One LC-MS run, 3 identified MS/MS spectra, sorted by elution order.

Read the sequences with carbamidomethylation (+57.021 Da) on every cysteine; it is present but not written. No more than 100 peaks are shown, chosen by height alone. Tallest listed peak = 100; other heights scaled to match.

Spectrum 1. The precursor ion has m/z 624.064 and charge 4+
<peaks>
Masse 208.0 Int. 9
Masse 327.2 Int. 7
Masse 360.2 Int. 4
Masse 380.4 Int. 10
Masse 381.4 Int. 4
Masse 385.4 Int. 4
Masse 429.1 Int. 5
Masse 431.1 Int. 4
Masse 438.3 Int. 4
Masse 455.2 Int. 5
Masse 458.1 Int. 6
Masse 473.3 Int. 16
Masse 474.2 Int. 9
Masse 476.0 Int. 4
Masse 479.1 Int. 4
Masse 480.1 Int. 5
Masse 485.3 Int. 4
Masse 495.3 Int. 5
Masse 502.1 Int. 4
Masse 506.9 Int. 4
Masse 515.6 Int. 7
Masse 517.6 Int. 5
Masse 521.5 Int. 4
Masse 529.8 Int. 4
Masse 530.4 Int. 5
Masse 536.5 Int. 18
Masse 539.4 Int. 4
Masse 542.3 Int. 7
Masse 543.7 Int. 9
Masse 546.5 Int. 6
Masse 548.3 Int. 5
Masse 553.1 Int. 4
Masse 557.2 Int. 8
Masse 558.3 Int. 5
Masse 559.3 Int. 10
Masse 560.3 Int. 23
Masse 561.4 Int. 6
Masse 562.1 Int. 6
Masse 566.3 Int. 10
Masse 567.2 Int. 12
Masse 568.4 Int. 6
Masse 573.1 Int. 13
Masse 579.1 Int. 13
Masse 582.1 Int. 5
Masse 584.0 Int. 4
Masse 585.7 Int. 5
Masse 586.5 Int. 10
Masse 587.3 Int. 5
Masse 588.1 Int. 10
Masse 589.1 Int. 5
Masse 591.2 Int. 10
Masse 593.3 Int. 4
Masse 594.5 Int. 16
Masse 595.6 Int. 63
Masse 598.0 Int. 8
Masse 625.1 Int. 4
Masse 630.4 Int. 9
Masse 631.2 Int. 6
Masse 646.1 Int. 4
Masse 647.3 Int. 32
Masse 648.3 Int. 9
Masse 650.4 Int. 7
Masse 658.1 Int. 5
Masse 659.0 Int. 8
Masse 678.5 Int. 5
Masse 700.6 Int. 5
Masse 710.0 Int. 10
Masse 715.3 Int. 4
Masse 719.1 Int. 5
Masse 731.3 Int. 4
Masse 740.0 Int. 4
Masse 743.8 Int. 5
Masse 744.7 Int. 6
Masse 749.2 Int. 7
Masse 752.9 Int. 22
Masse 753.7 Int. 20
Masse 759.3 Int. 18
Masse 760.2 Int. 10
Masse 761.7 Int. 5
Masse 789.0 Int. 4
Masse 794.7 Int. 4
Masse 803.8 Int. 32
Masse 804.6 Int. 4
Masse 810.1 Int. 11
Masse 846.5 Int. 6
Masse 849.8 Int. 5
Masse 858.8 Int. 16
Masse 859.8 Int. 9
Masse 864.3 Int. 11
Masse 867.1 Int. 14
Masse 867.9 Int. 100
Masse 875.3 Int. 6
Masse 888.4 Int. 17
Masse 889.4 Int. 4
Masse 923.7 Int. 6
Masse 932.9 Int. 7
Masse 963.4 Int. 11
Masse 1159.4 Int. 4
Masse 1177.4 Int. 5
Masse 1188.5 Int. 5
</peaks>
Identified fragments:
y4 473.3
y5 560.3
y6 647.3
y11 1188.5
y12(2+) 659.0
y14(2+) 752.9
y15(2+) 803.8
b5 559.3
b7 759.3
b7(2+) 380.4
b8 888.4
b11 1177.4
b15(2+) 810.1
b6 or y6-NH3 630.4
y16(2+) or b16(2+) 867.9
y5 isotope 561.4
y6 isotope 648.3
b7 isotope 760.2
b8 isotope 889.4
Shortlist:
  DSRVTAEETSTKPSEDLSSPTKK (99%)
Share of listed intensity explained: 37%; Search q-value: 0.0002; Source protein: HMG box-containing protein C28F2.11 (SPBC28F2.11, Q9USU7)

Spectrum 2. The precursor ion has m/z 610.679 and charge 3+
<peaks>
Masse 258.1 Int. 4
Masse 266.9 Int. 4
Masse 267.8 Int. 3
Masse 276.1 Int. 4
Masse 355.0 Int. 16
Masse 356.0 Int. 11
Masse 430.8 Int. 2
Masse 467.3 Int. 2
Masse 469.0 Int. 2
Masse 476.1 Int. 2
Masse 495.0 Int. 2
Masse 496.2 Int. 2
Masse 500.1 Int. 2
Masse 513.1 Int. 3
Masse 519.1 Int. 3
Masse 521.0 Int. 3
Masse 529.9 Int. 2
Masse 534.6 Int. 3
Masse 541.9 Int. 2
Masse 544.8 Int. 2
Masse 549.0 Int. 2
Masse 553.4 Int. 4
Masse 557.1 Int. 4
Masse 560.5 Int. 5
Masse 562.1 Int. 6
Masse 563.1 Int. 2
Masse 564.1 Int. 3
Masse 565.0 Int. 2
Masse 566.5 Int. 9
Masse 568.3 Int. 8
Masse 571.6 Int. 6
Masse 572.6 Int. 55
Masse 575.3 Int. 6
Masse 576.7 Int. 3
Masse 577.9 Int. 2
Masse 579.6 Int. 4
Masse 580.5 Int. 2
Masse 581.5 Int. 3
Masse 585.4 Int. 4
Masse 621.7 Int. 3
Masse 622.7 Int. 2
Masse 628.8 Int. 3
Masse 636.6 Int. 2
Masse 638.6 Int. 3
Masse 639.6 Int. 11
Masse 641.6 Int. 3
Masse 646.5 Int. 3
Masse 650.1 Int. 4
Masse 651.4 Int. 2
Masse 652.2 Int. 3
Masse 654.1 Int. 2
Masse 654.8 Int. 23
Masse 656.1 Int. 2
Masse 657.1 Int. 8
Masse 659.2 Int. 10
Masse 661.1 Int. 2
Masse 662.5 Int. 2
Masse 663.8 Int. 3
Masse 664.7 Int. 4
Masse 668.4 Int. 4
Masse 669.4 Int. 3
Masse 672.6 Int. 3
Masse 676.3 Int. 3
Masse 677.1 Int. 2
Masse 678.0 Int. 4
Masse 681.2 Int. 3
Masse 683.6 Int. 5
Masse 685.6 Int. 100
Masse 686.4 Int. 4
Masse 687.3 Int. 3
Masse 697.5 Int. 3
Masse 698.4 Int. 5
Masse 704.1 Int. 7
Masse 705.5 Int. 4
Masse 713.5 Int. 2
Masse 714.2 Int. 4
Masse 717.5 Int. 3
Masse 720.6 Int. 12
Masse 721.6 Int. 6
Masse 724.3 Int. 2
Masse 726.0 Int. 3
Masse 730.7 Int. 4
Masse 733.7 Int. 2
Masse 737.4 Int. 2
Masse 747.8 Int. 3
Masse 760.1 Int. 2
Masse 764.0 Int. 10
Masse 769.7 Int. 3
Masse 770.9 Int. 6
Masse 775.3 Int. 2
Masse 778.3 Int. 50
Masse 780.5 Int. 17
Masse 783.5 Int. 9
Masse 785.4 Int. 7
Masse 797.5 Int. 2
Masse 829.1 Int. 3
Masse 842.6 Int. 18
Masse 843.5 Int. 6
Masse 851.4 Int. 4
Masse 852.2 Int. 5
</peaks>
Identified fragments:
y2 276.1
y6 717.5
y15(3+) 572.6
b6 676.3
b14(2+) 778.3
b15(2+) 842.6
y15-H2O(3+) 566.5
b6-NH3 659.2
Shortlist:
  DRVFASPLARKLAEEK (99%)
Share of listed intensity explained: 24%; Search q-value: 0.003; Source protein: Dihydrolipoyllysine-residue acetyltransferase component of pyruvate dehydrogenase complex, mitochondrial (lat1, O59816)

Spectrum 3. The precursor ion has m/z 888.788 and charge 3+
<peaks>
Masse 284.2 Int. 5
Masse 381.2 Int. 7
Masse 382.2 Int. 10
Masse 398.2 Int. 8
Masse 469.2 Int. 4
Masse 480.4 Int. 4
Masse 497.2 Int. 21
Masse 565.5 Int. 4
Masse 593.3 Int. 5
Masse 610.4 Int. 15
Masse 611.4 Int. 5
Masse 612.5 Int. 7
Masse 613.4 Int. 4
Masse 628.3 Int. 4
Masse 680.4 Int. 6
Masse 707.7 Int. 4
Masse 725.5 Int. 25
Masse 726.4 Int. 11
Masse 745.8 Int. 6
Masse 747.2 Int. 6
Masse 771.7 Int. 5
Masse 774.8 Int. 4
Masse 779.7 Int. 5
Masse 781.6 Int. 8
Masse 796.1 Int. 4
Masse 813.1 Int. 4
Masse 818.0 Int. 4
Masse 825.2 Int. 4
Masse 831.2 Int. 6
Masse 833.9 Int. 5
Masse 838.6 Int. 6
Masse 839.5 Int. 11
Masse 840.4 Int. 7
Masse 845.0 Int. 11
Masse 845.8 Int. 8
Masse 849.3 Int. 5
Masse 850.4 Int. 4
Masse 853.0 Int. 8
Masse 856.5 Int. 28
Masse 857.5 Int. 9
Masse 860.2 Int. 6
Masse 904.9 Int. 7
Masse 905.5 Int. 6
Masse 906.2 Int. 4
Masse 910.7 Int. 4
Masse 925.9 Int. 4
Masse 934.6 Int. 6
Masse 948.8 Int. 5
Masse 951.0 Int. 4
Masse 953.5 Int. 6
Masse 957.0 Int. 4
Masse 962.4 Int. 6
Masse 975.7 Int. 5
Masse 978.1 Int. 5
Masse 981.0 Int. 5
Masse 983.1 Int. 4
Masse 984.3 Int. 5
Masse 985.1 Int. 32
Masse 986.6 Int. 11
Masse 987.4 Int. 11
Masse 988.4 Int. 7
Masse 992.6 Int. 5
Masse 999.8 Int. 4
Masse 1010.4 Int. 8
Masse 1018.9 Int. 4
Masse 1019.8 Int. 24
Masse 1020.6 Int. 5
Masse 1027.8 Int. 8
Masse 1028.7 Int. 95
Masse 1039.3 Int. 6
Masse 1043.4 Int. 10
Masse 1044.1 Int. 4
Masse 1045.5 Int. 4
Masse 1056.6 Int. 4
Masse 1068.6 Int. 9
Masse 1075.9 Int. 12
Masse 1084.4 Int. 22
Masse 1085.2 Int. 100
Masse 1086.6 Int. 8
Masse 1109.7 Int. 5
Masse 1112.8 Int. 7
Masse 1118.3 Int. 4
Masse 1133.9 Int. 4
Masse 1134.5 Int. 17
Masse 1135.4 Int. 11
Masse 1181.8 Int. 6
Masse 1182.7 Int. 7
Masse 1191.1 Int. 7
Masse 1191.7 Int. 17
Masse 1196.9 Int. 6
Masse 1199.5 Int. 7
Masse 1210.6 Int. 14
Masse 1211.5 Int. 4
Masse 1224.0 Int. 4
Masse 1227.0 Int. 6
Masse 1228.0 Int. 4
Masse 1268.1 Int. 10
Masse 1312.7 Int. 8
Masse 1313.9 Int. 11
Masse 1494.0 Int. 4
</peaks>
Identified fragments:
y7 856.5
y9 1086.6
y13(2+) 813.1
y18(2+) 1084.4
y19(2+) 1134.5
y20(2+) 1191.1
b3 284.2
b4 398.2
b5 497.2
b6 610.4
b16(2+) 904.9
b17(2+) 953.5
b21(2+) 1210.6
y9-H2O 1068.6
b15(2+) or y7-NH3 839.5
b6 isotope 611.4
y7 isotope 857.5
Shortlist:
  DPANVLSTELNTWHVMPKEAWLI (99%)
Share of listed intensity explained: 21%; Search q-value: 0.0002; Source protein: Probable metalloprotease arx1 (arx1, O60180)

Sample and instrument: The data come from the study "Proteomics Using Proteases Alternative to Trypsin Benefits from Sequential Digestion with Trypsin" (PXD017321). This sample is of Schizosaccharomyces pombe OY26 origin. Experimental condition: strain: oy26; material: whole cell lysate; extract: in-gel digest with AspN. Protease for the digest: Asp-N. Which instrument and fragmentation? LTQ Orbitrap Elite and CID. The fragment scans are low resolution (about ±0.5 m/z).